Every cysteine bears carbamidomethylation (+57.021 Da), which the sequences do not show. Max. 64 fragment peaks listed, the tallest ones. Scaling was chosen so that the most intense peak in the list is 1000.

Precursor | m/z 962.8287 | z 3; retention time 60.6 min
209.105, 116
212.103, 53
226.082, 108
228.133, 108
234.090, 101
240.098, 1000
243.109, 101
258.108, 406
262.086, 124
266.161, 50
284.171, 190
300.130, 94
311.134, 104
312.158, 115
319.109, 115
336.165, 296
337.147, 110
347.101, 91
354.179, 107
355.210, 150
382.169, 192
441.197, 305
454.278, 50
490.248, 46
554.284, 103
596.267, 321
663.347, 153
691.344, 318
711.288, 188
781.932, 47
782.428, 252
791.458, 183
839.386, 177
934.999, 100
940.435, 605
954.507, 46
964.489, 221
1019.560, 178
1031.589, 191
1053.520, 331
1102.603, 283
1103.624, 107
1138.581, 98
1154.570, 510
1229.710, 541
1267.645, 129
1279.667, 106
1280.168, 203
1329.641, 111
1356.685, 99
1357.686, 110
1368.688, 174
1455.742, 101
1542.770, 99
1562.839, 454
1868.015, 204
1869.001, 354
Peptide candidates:
* EQAPVDEIHPGELNQPIEVSHLAVHK, probability 0.90
Mods: none | Formula: C127H200N36O41 | Calculated mass: 2885.4672 Da | Bonds covered: 8 of 25 | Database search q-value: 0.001 | Observed mass: 2885.464 Da
Peak annotations:
209.105, 116 "?"
212.103, 53 "?"
226.082, 108 "?"
228.133, 108 "?"
234.090, 101 "?"
240.098, 1000 "b2-H2O"
243.109, 101 "?"
258.108, 406 "b2"
262.086, 124 "?"
266.161, 50 "y2-H2O"
284.171, 190 "y2"
300.130, 94 "?"
311.134, 104 "b3-H2O"
312.158, 115 "internal-PVD"
319.109, 115 "?"
336.165, 296 "?"
337.147, 110 "?"
347.101, 91 "?"
354.179, 107 "?"
355.210, 150 "?"
382.169, 192 "?"
441.197, 305 "internal-PVDE"
454.278, 50 "y4"
490.248, 46 "?"
554.284, 103 "internal-PVDEI"
596.267, 321 "?"
663.347, 153 "internal-PIEVSH"
691.344, 318 "internal-PVDEIH"
711.288, 188 "?"
781.932, 47 "?"
782.428, 252 "?"
791.458, 183 "y7"
839.386, 177 "?"
934.999, 100 "?"
940.435, 605 "?"
954.507, 46 "?"
964.489, 221 "?"
1019.560, 178 "y9"
1031.589, 191 "?"
1053.520, 331 "?"
1102.603, 283 "?"
1103.624, 107 "?"
1138.581, 98 "?"
1154.570, 510 "?"
1229.710, 541 "y11"
1267.645, 129 "?"
1279.667, 106 "y23++"
1280.168, 203 "y23++ isotope"
1329.641, 111 "?"
1356.685, 99 "?"
1357.686, 110 "?"
1368.688, 174 "?"
1455.742, 101 "?"
1542.770, 99 "?"
1562.839, 454 "?"
1868.015, 204 "y17"
1869.001, 354 "?"

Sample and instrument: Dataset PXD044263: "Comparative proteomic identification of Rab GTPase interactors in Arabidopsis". The sample was sourced from Arabidopsis thaliana. Experimental condition: strain: Col-0; material: roots; treatment: naphthyl acetic acid; dose: 5 µM; time: 3 days after treatment (17 days growth); medium: 0.3x Murashige and Skoog, 1% sucrose, liquid; extract: anti-GFP co-immunoprecipitation of crosslinked microsomes. Cleaved with trypsin. Acquisition was done on Q Exactive.